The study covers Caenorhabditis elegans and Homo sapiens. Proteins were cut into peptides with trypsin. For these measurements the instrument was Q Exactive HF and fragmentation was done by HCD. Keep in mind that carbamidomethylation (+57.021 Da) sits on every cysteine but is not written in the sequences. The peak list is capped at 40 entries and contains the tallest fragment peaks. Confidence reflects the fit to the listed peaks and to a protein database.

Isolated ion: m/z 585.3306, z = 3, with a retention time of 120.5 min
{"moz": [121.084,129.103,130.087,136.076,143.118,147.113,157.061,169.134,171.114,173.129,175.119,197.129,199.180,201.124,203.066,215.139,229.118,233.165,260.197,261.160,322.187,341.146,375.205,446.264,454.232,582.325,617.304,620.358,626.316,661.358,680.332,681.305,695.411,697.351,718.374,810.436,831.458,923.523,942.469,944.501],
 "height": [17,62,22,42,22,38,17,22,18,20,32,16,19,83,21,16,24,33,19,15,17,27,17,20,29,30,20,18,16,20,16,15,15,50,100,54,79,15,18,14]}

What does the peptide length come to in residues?
Its length is 16 residues.

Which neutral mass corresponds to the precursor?
Applying (m/z − 1.00728) × 3 yields 1752.970 Da.

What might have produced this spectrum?
  DIKPENLLIGSQGELK (prob. 0.99)

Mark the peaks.
- 129.103: y1-H2O
- 130.087: y1-NH3
- 143.118: int. IG-CO
- 147.113: y1
- 171.114: int. IG
- 201.124: a2
- 229.118: b2
- 260.197: y2
- 341.146: int. PEN
- 446.264: y4
- 454.232: int. PENL
- 582.325: b11-NH3++
- 661.358: y6
- 680.332: b6-NH3
- 697.351: b6
- 718.374: y7
- 810.436: b7
- 831.458: y8
- 923.523: b8